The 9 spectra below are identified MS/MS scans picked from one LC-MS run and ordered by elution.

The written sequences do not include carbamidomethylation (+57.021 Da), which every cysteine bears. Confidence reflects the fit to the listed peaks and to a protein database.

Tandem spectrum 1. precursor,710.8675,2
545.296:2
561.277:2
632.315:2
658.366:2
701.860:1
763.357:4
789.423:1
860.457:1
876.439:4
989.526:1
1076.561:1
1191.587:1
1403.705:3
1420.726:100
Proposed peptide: KTDSILMAGAGNSR
Confidence: almost certain
Could also be: -
Source protein: Methyltransferase protein 13 (AM587_10002825, W2HLM7)
Taxon: Phytophthora nicotianae
Order not shown by the fragments: K1-T2, G9-R14
Fragment ions: 1420.726 -> parent, 876.439 -> y9, 763.357 -> y8, 632.315 -> y7, 561.277 -> y6, 545.296 -> b5, 701.860 -> parent-H2O++, 1076.561 -> y11, 860.457 -> b8, 789.423 -> b7, 1191.587 -> y12, 989.526 -> y10

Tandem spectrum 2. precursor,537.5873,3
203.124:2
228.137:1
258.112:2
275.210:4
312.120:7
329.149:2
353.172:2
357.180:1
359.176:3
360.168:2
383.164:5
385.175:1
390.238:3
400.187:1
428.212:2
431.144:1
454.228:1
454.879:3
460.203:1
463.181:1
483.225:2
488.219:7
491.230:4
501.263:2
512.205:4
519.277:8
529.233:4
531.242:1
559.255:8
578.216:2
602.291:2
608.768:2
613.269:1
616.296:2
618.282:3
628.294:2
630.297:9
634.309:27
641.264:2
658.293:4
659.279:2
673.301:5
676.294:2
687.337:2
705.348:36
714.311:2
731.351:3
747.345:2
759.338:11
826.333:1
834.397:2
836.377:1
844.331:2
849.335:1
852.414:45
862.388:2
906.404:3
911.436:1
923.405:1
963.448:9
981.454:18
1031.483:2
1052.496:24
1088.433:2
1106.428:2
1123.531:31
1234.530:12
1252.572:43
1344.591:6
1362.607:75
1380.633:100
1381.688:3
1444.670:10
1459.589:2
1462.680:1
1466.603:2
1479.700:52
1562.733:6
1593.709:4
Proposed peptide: MVQEAAEFADEDKK
Confidence: almost certain
Could also be: -
Order not shown by the fragments: none
Fragment ions: 1380.633 -> y12, 1362.607 -> y12-H2O, 1479.700 -> y13, 852.414 -> y7, 1252.572 -> y11, 705.348 -> y6, 1123.531 -> y10, 634.309 -> y5, 1052.496 -> y9, 981.454 -> y8, 759.338 -> b7, 630.297 -> b6, 963.448 -> y8-H2O, 519.277 -> y4, 559.255 -> b5, 488.219 -> b4, 275.210 -> y2, 491.230 -> y8++, 731.351 -> y13-H2O++, 390.238 -> y3, 906.404 -> b8, 359.176 -> b3, 618.282 -> y11-NH3++, 501.263 -> y4-H2O, 203.124 -> a2, 834.397 -> y7-H2O, 428.212 -> int. VQEA, 616.296 -> y5-H2O, 353.172 -> y6++, 687.337 -> y6-H2O, 329.149 -> int. QEA, 1462.680 -> y13-NH3, 357.180 -> int. VQE, 400.187 -> int. QEAA, 613.269 -> b6-NH3, 431.144 -> int. ADED, 228.137 -> int. VQ, 463.181 -> int. EFAD

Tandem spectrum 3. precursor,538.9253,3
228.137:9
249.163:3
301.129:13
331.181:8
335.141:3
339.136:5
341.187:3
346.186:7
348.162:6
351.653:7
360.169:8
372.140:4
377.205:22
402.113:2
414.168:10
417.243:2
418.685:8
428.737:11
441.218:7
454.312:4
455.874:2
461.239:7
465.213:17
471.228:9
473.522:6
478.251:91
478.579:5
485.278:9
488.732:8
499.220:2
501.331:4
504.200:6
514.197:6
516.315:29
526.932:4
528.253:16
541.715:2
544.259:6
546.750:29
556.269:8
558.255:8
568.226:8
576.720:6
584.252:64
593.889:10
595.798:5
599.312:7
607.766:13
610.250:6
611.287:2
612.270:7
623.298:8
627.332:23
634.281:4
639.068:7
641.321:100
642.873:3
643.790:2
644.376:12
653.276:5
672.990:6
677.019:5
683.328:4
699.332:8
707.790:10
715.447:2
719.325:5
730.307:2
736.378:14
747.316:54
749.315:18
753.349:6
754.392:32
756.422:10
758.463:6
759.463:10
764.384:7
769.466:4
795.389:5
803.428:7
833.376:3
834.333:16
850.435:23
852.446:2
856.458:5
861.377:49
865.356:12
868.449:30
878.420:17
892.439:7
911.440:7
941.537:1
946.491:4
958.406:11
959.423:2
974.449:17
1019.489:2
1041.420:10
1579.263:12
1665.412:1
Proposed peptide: M[Oxidation]HELGYNLYTTEK
Confidence: almost certain
Could also be: -
Order not shown by the fragments: M1-G5, T11-K13
Fragment ions: 641.321 -> y5, 478.251 -> y4, 584.252 -> b5, 747.316 -> b6, 754.392 -> y6, 868.449 -> y7, 850.435 -> y7-H2O, 377.205 -> y3, 974.449 -> b8, 736.378 -> y6-H2O, 623.298 -> y5-H2O, 719.325 -> a6

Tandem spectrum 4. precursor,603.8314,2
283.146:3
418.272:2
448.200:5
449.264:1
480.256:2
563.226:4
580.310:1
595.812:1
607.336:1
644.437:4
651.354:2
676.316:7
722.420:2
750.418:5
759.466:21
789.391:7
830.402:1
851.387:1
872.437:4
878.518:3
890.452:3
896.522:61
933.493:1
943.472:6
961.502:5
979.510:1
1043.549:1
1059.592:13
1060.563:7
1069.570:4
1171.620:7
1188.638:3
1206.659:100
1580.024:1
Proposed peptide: FYHDLITAVK
Confidence: almost certain
Could also be: -
Order not shown by the fragments: none
Fragment ions: 1206.659 -> parent, 896.522 -> y8, 759.466 -> y7, 1059.592 -> y9, 789.391 -> b6, 1060.563 -> b9, 676.316 -> b5, 943.472 -> b8-H2O, 448.200 -> b3, 961.502 -> b8, 872.437 -> b7-H2O, 644.437 -> y6, 563.226 -> b4, 890.452 -> b7, 283.146 -> a2, 878.518 -> y8-H2O, 418.272 -> y4, 933.493 -> a8

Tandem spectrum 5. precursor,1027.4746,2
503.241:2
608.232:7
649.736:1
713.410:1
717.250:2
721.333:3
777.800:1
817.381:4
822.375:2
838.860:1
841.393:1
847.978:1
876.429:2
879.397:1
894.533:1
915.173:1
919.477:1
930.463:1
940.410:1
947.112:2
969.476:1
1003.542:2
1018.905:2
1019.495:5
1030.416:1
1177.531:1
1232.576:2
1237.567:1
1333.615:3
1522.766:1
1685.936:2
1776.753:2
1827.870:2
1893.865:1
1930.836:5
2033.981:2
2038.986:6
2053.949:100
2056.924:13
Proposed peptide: AM[Oxidation]EM[Oxidation]ILTGNMIDAQQAER
Confidence: highly likely
Could also be: -
Order not shown by the fragments: A1-I5, N9-M10, D12-R18
Fragment ions: 2053.949 -> parent, 608.232 -> b5, 817.381 -> y7, 1333.615 -> y12, 721.333 -> b6, 822.375 -> b7, 1232.576 -> y11, 879.397 -> b8, 930.463 -> y8, 1237.567 -> b11

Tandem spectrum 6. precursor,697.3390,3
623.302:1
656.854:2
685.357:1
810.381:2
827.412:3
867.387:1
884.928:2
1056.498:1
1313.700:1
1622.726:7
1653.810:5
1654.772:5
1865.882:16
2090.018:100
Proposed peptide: [Gln->pyro-Glu]-QIPDPEDKKPEGWDDIPK
Confidence: highly likely
Could also be: -
Order not shown by the fragments: Q1-I2, P5-D7, P10-D15, I16-K18
Fragment ions: 2090.018 -> parent, 1865.882 -> y16, 1653.810 -> y14, 827.412 -> y14++, 656.854 -> y11++, 884.928 -> y15++, 1056.498 -> y9, 867.387 -> b15++

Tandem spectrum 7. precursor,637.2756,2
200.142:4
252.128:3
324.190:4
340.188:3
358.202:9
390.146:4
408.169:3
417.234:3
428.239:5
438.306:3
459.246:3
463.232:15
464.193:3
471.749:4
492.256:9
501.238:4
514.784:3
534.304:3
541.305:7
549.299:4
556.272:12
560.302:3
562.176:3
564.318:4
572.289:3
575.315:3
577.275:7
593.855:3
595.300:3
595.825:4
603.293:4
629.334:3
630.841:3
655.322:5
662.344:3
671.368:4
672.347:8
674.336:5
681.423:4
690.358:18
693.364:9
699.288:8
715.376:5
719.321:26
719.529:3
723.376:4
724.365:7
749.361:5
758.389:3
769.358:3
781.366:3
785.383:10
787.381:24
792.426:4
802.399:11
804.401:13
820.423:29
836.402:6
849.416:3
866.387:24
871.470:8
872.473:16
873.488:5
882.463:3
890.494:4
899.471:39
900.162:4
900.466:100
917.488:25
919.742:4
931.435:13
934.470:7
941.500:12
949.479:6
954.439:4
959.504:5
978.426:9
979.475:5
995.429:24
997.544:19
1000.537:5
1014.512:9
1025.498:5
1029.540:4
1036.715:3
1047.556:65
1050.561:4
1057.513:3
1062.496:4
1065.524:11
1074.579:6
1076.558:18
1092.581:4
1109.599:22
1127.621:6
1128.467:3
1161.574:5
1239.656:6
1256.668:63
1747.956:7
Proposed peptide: FMEFYAM[Oxidation]YR
Confidence: highly likely
Could also be: -
Order not shown by the fragments: F1-M2, Y5-R9
Fragment ions: 719.321 -> y5, 995.429 -> y7, 866.387 -> y6, 931.435 -> y7-CH4SO, 492.256 -> y4-CH4SO, 655.322 -> y5-CH4SO, 390.146 -> b3-H2O

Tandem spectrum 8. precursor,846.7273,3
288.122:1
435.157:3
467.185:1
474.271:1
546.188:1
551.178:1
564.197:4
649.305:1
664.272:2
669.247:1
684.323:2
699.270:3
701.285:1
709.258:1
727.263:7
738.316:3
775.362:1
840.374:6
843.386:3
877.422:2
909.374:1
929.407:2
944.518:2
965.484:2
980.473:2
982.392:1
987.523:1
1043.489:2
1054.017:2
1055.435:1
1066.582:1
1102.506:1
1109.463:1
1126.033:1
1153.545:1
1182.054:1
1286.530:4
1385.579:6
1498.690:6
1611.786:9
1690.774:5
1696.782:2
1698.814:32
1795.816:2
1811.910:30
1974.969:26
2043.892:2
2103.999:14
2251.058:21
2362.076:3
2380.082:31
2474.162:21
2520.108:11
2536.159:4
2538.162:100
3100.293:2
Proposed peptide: SAEM[Oxidation]EYISLIVNEDAAHDCVQK
Confidence: almost certain
Could also be: -
Order not shown by the fragments: S1-A2, N12-H17, D18-K22
Fragment ions: 2538.162 -> parent, 1698.814 -> y15, 2380.082 -> y20, 1811.910 -> y16, 1974.969 -> y17, 2251.058 -> y19, 2103.999 -> y18, 1611.786 -> y14, 727.263 -> b6, 1498.690 -> y13, 840.374 -> y7-NH3, 564.197 -> b5, 1286.530 -> y11, 2362.076 -> y20-H2O, 699.270 -> a6, 435.157 -> b4, 1043.489 -> y18-H2O++, 546.188 -> b5-H2O, 709.258 -> b6-H2O, 1153.545 -> b10, 649.305 -> y5, 909.374 -> b8-H2O, 1126.033 -> y19++, 288.122 -> b3

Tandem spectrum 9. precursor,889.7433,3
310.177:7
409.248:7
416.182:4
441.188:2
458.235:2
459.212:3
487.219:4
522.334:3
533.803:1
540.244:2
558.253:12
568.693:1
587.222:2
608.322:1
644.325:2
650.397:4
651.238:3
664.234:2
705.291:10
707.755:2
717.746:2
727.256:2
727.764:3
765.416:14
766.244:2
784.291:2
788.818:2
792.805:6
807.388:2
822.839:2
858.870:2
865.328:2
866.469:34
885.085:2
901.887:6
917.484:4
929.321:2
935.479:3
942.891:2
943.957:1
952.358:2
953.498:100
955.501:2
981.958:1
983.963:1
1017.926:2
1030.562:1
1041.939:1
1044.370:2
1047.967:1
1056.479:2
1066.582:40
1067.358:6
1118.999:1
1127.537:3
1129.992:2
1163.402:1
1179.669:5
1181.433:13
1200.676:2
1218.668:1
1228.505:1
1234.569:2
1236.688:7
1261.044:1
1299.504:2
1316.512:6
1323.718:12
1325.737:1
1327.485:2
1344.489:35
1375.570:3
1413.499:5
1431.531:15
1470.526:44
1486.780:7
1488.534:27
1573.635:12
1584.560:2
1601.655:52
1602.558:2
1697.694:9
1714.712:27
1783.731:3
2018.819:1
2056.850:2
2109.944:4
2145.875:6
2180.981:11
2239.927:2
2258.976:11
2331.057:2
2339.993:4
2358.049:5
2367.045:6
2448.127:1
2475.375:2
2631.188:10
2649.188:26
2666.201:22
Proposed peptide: SNVDAAM[Oxidation]CSDNYSGLLSTDQIVYK
Confidence: almost certain
Could also be: -
Order not shown by the fragments: S1-V3, Y23-K24
Fragment ions: 953.498 -> y8, 1470.526 -> b14-H2O, 1066.582 -> y9, 1344.489 -> b12, 866.469 -> y7, 1714.712 -> b16, 1488.534 -> b14, 1431.531 -> b13, 765.416 -> y6, 1181.433 -> b11, 1323.718 -> y12, 558.253 -> b6, 2180.981 -> y19, 2258.976 -> b21, 705.291 -> b7, 1697.694 -> b16-NH3, 310.177 -> y2, 1236.688 -> y11, 409.248 -> y3, 1486.780 -> y13, 2367.045 -> y21, 2145.875 -> b20, 1067.358 -> b10, 1413.499 -> b13-H2O, 2358.049 -> b22, 1179.669 -> y10, 487.219 -> b5, 2109.944 -> y18, 416.182 -> b4, 2339.993 -> b22-H2O, 650.397 -> y5, 1783.731 -> b17-H2O, 935.479 -> y8-H2O, 522.334 -> y4, 952.358 -> b9, 540.244 -> b6-H2O, 865.328 -> b8, 981.958 -> y17++, 533.803 -> y9++, 1218.668 -> y11-H2O, 2448.127 -> y22-H2O, 1163.402 -> b11-H2O

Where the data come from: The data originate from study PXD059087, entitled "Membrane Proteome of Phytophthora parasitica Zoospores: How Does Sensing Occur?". Organism: Phytophthora nicotianae. Sample details: material: zoospore flagella membrane fraction; time: zoospore stage; medium: V8 liquid medium, then 2% water agar for 7 days, zoospores released in water; extract: membrane-enriched (Mem-PER), SDS-PAGE gel band in-gel tryptic digest. Digest: trypsin. The spectra were recorded on timsTOF Pro.